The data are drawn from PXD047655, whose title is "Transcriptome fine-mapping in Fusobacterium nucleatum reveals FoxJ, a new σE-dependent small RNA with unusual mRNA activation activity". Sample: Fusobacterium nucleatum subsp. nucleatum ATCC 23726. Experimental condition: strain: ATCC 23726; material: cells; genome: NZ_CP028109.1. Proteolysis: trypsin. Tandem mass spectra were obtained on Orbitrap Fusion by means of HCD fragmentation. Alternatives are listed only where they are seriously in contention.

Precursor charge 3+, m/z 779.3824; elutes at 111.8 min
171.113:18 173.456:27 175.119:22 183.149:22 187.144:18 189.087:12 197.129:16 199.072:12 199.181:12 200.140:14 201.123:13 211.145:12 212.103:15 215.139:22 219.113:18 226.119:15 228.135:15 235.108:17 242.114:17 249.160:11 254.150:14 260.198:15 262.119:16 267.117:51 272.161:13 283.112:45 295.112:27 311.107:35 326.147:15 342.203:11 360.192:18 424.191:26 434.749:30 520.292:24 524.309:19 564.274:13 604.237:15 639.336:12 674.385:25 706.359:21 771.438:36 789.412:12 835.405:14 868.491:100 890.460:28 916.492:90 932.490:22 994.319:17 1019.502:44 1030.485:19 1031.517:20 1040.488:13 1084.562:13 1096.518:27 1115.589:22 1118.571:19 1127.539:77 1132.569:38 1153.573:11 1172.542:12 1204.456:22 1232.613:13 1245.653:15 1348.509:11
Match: MKFEGIEFNIPNNYDTYLK
Chance of being right: 0.90
Calculated mass: 2335.1195 Da
Precursor error: +2.5 ppm
Matched intensity: 15%
Bonds covered: 8 of 18
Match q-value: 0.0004
Protein: LICD family protein (HMPREF0397_0425, D5RB40)
Fragment matches:
171.113 18 ?
173.456 27 ?
175.119 22 ?
183.149 22 ?
187.144 18 ?
189.087 12 ?
197.129 16 ?
199.072 12 ?
199.181 12 ?
200.140 14 ?
201.123 13 ?
211.145 12 ?
212.103 15 ?
215.139 22 ?
219.113 18 ?
226.119 15 ?
228.135 15 ?
235.108 17 ?
242.114 17 ?
249.160 11 ?
254.150 14 ?
260.198 15 y2
262.119 16 ?
267.117 51 ?
272.161 13 ?
283.112 45 ?
295.112 27 ?
311.107 35 ?
326.147 15 ?
342.203 11 ?
360.192 18 ?
424.191 26 ?
434.749 30 ?
520.292 24 ?
524.309 19 y4
564.274 13 y9 2+
604.237 15 ?
639.336 12 y5
674.385 25 ?
706.359 21 b6
771.438 36 ?
789.412 12 ?
835.405 14 b7
868.491 100 ?
890.460 28 ?
916.492 90 ?
932.490 22 ?
994.319 17 ?
1019.502 44 ?
1030.485 19 y8
1031.517 20 ?
1040.488 13 ?
1084.562 13 ?
1096.518 27 b9
1115.589 22 ?
1118.571 19 ?
1127.539 77 y9
1132.569 38 ?
1153.573 11 ?
1172.542 12 ?
1204.456 22 ?
1232.613 13 ?
1245.653 15 ?
1348.509 11 ?
Likely interfering peptide: M[Oxidation]YLTDPIADMLTR (2+, m/z 778.38): 175.12: y1; 311.11: b2; 424.19: b3; 520.29: y4; 916.49: y8; 1031.52: y9; 1132.57: y10; 1245.65: y11